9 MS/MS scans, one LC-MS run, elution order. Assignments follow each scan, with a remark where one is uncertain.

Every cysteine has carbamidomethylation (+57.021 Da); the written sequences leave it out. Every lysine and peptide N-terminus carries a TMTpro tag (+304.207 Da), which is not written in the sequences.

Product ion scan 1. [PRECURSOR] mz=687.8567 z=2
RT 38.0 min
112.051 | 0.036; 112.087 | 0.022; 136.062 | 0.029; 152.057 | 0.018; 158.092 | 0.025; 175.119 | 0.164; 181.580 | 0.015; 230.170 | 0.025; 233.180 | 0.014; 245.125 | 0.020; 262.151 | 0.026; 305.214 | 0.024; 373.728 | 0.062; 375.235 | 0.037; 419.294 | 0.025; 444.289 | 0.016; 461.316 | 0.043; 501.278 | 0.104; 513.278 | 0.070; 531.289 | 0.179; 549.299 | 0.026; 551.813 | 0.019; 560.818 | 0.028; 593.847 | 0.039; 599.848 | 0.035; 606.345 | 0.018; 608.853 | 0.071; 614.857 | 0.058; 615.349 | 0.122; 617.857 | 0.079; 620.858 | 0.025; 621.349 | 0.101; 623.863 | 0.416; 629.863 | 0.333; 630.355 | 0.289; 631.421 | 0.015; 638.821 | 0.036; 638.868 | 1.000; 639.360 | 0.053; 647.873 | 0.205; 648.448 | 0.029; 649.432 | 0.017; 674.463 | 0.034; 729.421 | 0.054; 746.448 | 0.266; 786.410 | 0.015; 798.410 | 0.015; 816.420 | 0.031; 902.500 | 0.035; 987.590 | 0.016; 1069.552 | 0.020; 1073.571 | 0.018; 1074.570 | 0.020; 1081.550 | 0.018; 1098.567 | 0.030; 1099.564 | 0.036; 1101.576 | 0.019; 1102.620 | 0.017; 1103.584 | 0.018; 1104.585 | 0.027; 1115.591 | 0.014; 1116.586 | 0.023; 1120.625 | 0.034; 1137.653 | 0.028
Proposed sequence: RLGDSS(+79.97)LSR 65%; else RLGDS(+79.97)SLSR 35%
Peak annotations under the best match:
Imm-R-NH3: 112.087
y1-NH3: 158.092
y1: 175.119
y2-NH3: 245.125
y2: 262.151
intact tag: 305.214
b4++: 373.728
y3: 375.235
b1: 461.316
y5-H3PO4: 531.289
b8-H3PO4++: 551.813
b3: 631.421
prec-H3PO4++: 638.868
b4-NH3: 729.421
b4: 746.448
y8-H3PO4: 816.420
b6-H3PO4: 902.500
b8-H3PO4: 1102.620

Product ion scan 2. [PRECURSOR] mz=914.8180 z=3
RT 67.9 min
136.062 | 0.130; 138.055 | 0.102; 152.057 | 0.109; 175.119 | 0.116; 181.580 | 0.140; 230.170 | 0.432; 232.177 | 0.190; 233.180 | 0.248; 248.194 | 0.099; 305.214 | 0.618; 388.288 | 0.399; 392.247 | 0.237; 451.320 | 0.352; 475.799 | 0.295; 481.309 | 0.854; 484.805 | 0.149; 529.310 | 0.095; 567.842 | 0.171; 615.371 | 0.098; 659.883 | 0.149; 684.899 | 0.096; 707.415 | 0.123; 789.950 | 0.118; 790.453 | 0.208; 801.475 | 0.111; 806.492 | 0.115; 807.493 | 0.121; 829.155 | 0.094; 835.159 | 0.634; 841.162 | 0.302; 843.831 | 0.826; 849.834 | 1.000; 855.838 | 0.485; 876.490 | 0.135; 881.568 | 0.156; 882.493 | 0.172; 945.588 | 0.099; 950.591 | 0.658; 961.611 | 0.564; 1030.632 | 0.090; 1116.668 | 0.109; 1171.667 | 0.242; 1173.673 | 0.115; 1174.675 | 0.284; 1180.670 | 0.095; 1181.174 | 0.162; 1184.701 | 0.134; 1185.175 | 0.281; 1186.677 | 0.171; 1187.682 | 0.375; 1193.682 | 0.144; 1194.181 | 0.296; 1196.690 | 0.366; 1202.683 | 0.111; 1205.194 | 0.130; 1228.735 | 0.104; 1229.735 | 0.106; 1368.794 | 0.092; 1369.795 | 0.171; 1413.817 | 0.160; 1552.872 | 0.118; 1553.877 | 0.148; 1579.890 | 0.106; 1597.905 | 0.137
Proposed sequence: SGKS(+79.97)PSPSPTS(+79.97)PGSLRK 85%; else SGKSPS(+79.97)PSPTS(+79.97)PGSLRK 15%
PTMs: phosphorylation on S4 and phosphorylation on S11
Peak annotations under the best match:
intact tag: 305.214
b1: 392.247
y1: 451.320
b4-H3PO4++: 475.799
y6++: 481.309
b6-H3PO4++: 567.842
b8-H3PO4++: 659.883
b3: 881.568
b4-H3PO4: 950.591
y6: 961.611
y7-H3PO4: 1030.632
y9-H3PO4: 1228.735
y9-H3PO4 isotope: 1229.735

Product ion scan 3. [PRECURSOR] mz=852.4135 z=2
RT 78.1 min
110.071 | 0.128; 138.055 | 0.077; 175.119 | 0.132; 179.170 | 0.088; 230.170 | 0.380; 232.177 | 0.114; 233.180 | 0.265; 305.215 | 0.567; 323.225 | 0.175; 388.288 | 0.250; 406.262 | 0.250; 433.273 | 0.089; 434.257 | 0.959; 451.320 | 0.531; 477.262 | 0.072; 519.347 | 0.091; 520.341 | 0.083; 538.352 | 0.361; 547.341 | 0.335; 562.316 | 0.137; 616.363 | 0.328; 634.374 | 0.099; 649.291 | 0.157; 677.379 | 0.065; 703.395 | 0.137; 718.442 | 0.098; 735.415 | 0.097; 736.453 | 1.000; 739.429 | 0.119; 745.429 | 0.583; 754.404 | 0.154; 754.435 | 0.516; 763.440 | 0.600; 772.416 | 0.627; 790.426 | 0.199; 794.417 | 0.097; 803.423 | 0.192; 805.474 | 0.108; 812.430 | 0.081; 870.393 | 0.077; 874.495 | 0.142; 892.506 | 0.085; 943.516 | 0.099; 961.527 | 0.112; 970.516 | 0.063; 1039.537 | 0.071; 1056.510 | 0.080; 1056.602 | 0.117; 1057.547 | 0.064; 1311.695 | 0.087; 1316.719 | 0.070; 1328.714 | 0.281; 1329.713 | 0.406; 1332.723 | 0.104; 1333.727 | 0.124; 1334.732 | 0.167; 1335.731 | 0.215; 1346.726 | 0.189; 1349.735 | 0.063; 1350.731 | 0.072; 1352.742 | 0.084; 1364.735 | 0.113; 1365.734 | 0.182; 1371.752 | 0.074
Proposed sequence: EIS(+79.97)SS(+79.97)PTSK 50%; else EISS(+79.97)S(+79.97)PTSK 45%
Peak annotations under the best match:
intact tag: 305.215
a1: 406.262
b1: 434.257
y1: 451.320
a2: 519.347
y2-H2O: 520.341
y2: 538.352
b2: 547.341
b3-H3PO4: 616.363
b4-H3PO4: 703.395
y4-H2O: 718.442
y4: 736.453
prec-H3PO4++: 803.423
y5-H3PO4: 805.474
b5-H3PO4: 870.393
y6-H3PO4: 892.506

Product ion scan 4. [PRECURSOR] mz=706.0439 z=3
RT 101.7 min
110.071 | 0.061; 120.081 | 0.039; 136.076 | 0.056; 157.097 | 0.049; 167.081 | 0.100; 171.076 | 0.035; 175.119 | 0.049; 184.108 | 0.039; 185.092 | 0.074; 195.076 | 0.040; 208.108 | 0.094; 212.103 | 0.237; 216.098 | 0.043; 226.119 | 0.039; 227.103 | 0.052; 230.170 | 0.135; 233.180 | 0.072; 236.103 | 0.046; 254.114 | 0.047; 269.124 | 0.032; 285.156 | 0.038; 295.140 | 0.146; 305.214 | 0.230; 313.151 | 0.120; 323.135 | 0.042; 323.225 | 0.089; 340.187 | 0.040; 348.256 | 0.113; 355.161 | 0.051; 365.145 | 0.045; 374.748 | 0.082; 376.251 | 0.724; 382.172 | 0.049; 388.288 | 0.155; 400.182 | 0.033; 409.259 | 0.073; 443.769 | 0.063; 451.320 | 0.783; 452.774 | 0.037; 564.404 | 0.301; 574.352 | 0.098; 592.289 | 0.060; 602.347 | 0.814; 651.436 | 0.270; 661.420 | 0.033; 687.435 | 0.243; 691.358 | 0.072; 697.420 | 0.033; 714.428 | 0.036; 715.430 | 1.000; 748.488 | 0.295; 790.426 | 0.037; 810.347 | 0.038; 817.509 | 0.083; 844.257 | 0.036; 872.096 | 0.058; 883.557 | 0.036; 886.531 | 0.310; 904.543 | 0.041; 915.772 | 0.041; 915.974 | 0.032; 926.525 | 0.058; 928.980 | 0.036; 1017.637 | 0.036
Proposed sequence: APELPNTSSS(+79.97)PSLK 98%
PTMs: phosphorylation on S10
Peak annotations:
PS-CO internal: 157.097
PS-H2O internal: 167.081
PN-CO internal: 184.108
PS internal: 185.092
PN internal: 212.103
NT internal: 216.098
PE internal: 227.103
PNT-H2O internal: 295.140
intact tag: 305.214
PNT internal: 313.151
PEL internal: 340.187
a1: 348.256
y4++: 374.748
b1: 376.251
PNTS internal: 400.182
y5-H3PO4++: 409.259
y1: 451.320
y6-H3PO4++: 452.774
y2: 564.404
a3: 574.352
b3: 602.347
y3: 651.436
a4: 687.435
b4-H2O: 697.420
b4: 715.430
y4: 748.488
y5-H3PO4: 817.509
y6-H3PO4: 904.543
b6: 926.525

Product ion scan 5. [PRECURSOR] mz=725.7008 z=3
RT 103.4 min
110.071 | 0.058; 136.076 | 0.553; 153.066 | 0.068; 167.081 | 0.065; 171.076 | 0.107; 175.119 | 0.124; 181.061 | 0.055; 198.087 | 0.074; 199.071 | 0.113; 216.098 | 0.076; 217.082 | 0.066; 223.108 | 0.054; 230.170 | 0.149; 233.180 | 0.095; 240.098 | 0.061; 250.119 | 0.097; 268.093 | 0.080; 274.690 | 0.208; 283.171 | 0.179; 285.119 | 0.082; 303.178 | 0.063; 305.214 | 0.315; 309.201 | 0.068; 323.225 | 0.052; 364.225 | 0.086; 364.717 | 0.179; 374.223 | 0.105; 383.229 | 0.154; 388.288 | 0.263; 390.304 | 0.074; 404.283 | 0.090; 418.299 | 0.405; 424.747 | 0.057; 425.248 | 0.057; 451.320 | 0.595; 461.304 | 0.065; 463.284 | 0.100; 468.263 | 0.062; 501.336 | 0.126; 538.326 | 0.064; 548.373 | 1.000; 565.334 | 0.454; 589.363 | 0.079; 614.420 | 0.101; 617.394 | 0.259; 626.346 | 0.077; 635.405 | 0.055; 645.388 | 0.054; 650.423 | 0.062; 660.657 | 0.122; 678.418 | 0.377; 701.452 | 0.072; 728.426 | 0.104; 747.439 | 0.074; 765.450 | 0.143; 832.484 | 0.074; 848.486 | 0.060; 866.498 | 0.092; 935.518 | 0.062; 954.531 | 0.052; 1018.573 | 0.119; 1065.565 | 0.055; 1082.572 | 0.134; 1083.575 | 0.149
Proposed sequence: LM(+15.99)LSTSEYSQS(+79.97)PK 85%; else LM(+15.99)LSTSEYS(+79.97)QSPK 15%
PTMs: oxidation on M2 and phosphorylation on S11
Peak annotations under the best match:
Imm-Y: 136.076
SQ-H2O internal: 198.087
SE-H2O internal: 199.071
SQ internal: 216.098
SE internal: 217.082
y2++: 274.690
intact tag: 305.214
y3-H3PO4++: 309.201
a1: 390.304
b1: 418.299
y1: 451.320
b2-CH4SO: 501.336
y2: 548.373
b2: 565.334
b3-CH4SO: 614.420
y3-H3PO4: 617.394
a3: 650.423
b3: 678.418
b4-CH4SO: 701.452
b4-H2O: 747.439
b4: 765.450
y5-H3PO4: 832.484
b5-H2O: 848.486
b5: 866.498
b6-H2O: 935.518
b7-CH4SO: 1018.573
b7: 1082.572
b7 isotope: 1083.575

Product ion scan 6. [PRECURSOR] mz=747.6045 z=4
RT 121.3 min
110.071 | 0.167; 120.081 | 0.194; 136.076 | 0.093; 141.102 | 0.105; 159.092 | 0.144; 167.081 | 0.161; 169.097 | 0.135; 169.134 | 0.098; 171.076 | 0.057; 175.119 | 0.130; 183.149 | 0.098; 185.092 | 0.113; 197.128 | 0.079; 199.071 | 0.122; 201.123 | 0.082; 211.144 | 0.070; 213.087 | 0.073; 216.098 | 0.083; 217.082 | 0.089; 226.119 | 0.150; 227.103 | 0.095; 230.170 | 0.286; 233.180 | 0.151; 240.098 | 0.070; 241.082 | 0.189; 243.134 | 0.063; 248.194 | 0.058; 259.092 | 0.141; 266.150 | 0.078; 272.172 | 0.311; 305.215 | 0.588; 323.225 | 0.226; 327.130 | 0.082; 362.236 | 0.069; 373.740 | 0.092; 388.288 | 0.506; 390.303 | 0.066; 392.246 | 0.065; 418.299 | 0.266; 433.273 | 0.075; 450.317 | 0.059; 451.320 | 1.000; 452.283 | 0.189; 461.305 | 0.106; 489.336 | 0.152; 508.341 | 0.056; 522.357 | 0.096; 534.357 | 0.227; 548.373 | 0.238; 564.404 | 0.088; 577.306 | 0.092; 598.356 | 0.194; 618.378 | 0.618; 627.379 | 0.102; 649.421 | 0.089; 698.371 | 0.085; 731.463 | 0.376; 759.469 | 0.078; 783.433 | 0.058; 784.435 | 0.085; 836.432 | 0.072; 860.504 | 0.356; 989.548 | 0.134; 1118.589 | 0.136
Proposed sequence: IAELEEEQS(+79.97)QGSTTNSDWM(+15.99)K 25%; else IAELEEEQSQGS(+79.97)TTNSDWM(+15.99)K 20%; else IAELEEEQSQGSTTNS(+79.97)DWM(+15.99)K 20%; else IAELEEEQSQGSTT(+79.97)NSDWM(+15.99)K 15%
Peak annotations under the best match:
Imm-W: 159.092
intact tag: 305.215
a1: 390.303
b1: 418.299
y1: 451.320
b2: 489.336
y2-CH4SO: 534.357
y2: 598.356
b3: 618.378
b4: 731.463
y3: 784.435
b5: 860.504
b6: 989.548
b7: 1118.589

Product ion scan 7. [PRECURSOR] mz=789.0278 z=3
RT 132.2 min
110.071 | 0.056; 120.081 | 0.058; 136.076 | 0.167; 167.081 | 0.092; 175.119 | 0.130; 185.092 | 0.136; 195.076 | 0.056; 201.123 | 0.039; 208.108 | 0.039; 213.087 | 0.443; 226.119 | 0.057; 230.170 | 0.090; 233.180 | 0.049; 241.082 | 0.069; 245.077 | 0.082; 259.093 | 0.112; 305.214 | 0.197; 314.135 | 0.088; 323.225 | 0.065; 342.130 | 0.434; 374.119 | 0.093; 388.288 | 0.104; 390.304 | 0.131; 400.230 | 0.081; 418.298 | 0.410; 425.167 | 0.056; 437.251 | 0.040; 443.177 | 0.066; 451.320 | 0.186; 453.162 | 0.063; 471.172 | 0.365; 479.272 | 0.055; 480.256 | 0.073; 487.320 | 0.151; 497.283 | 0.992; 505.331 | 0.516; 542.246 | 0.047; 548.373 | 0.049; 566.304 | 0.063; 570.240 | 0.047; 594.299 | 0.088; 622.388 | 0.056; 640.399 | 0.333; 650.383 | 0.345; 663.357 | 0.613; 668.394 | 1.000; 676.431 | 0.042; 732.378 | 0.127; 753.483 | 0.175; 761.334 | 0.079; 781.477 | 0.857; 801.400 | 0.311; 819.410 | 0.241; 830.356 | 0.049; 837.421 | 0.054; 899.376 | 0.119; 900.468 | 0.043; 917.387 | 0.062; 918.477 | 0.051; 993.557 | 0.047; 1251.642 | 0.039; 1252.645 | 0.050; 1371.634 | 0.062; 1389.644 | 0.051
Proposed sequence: ISYIPDEEVSS(+79.97)PS(+79.97)PPQR 95%; else ISYIPDEEVS(+79.97)SPS(+79.97)PPQR 5%
PTMs: phosphorylation on S11 and phosphorylation on S13
Peak annotations under the best match:
Imm-Y: 136.076
y1: 175.119
PD-CO internal: 185.092
PD internal: 213.087
PQ internal: 226.119
EE-H2O internal: 241.082
DE internal: 245.077
EE internal: 259.093
intact tag: 305.214
PDE internal: 342.130
DEE internal: 374.119
a1: 390.304
y3: 400.230
b1: 418.298
PDEE internal: 471.172
y4-H2O: 479.272
y4-NH3: 480.256
b2-H2O: 487.320
y4: 497.283
b2: 505.331
y5-H3PO4: 566.304
PDEEV internal: 570.240
a3: 640.399
b3-H2O: 650.383
y6-H3PO4: 663.357
b3: 668.394
a4: 753.483
y6: 761.334
b4: 781.477
y7-H3PO4: 830.356
y8-H3PO4: 917.387
b6: 993.557
b8: 1251.642
b8 isotope: 1252.645

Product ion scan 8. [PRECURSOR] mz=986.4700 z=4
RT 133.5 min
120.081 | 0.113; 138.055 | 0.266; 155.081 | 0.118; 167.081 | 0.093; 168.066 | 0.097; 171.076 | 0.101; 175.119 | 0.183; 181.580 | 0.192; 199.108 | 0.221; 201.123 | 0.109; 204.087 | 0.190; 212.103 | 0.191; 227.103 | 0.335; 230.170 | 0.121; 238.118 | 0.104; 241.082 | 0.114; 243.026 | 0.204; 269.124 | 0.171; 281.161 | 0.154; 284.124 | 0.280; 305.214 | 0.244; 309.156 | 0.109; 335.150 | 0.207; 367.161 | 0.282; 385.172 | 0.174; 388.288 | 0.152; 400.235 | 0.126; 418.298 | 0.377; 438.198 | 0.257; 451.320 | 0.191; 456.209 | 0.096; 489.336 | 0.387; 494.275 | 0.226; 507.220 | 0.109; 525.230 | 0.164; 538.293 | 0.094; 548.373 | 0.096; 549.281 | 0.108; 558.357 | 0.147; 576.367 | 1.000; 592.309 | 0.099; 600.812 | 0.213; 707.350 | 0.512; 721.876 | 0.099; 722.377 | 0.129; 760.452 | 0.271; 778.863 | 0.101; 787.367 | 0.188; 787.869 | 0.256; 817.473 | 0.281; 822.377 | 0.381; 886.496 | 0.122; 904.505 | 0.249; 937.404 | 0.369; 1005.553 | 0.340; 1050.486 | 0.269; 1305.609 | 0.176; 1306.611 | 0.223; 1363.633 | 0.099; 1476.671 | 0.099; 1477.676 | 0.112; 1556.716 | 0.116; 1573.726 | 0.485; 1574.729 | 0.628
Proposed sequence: LASPSGSTS(+79.97)SGLEVVAPEGTSAPGGGPGTLDDSATICR 45%; else LASPSGSTSS(+79.97)GLEVVAPEGTSAPGGGPGTLDDSATICR 35%; else LASPSGST(+79.97)SSGLEVVAPEGTSAPGGGPGTLDDSATICR 5%
Peak annotations under the best match:
PG internal: 155.081
y1: 175.119
PE-CO internal: 199.108
PGG internal: 212.103
PE internal: 227.103
PGGG internal: 269.124
PEG internal: 284.124
intact tag: 305.214
y2: 335.150
PEGT internal: 385.172
b1: 418.298
b2: 489.336
a3: 548.373
y4: 549.281
b3-H2O: 558.357
b3: 576.367
y6: 707.350
b5: 760.452
y16++: 787.367
y16++ isotope: 787.869
b6: 817.473
y7: 822.377
b7-H2O: 886.496
b7: 904.505
y8: 937.404
b8: 1005.553
y9: 1050.486
y12: 1305.609
y12 isotope: 1306.611
y15: 1476.671
y15 isotope: 1477.676
y16: 1573.726
y16 isotope: 1574.729

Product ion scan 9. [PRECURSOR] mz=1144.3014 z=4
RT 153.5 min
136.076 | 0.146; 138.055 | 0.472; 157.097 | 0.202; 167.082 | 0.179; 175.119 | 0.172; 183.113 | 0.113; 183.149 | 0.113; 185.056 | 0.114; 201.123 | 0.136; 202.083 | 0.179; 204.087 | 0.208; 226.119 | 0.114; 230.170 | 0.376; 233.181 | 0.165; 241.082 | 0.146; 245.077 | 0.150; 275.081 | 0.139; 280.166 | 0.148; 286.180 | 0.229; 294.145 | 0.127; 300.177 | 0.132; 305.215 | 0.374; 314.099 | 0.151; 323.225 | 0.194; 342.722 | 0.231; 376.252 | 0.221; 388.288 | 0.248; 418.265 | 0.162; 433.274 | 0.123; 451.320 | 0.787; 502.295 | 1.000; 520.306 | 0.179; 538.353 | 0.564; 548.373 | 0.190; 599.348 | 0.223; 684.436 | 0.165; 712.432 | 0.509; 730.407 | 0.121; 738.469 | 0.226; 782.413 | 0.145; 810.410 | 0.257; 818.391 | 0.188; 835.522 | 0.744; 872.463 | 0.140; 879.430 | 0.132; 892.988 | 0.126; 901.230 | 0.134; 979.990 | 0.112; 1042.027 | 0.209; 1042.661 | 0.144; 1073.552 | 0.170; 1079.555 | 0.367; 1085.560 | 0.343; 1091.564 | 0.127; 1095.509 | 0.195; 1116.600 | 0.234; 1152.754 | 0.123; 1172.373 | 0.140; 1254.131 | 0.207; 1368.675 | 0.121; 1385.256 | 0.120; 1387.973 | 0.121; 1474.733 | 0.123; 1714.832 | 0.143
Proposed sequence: AGS(+79.97)PLCNSNLQDSEEDIEPSYSLFREDTSLPSLSK 90%
PTMs: phosphorylation on S3
Peak annotations:
Imm-Y: 136.076
intact tag: 305.215
b1: 376.252
y5++: 418.265
b2: 433.274
y1: 451.320
b3-H3PO4: 502.295
y2: 538.353
b4-H3PO4: 599.348
b5-H3PO4: 712.432
y4: 738.469
a5: 782.413
b5: 810.410
y5: 835.522
b6-H3PO4: 872.463

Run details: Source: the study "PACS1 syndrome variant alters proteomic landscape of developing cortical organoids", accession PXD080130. Source organism: Homo sapiens. Sample conditions: material: cortical organoids. The proteins underwent trypsin digestion. Precursors were fragmented using HCD; instrument: Orbitrap Fusion Lumos.